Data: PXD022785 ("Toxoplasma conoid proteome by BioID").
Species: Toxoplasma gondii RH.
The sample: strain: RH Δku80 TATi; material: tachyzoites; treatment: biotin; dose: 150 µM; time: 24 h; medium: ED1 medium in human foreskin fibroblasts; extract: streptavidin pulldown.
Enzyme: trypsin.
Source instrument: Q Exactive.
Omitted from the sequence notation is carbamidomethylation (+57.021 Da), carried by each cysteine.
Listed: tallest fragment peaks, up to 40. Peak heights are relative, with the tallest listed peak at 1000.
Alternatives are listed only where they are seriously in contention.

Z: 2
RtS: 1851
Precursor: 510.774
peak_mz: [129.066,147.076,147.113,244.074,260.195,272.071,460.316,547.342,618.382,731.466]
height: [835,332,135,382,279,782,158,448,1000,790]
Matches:
* ECLASSILK (confidence 0.99)
Modifications: only the fixed ones; Molecular formula: C43H77N11O15S; Calculated mass: 1019.5321 Da; Intensity explained: 70%; Cleavages seen: 6 of 8; Order taken from the database: E1-C2, S6-I7
Peak annotations:
mz,ion
618.382,y6+
731.466,y7+
272.071,b2-H2O+
547.342,y5+
260.195,y2+
460.316,y4+
147.113,y1+